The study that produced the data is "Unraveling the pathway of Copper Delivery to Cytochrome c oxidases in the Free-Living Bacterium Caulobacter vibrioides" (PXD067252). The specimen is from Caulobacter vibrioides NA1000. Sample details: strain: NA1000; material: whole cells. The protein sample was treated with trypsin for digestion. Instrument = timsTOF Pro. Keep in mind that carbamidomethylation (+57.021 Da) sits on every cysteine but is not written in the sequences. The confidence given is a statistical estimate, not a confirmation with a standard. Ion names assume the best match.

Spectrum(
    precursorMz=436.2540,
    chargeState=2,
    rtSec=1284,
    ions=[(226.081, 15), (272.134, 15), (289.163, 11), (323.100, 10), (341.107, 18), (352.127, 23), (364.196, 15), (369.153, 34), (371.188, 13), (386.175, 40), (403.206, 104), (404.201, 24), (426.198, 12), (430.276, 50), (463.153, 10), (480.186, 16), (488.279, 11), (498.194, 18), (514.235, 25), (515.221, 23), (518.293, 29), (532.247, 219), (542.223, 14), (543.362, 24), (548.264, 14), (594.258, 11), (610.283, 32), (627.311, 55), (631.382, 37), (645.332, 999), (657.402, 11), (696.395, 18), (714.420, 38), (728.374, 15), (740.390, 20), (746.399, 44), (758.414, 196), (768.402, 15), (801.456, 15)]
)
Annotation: 289.16 -> y2, 403.21 -> y3, 532.25 -> y4, 645.33 -> y5, 758.41 -> y6, 272.13 -> y2-NH3, 386.18 -> y3-NH3, 514.24 -> y4-H2O, 515.22 -> y4-NH3
Potential peptides:
#1 IILENNR, 99%
Modifications: none; Molecular formula: C37H66N12O12; Share of listed intensity explained: 71%; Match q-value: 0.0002; Organism: Caulobacter vibrioides; Precursor neutral mass: 870.493 Da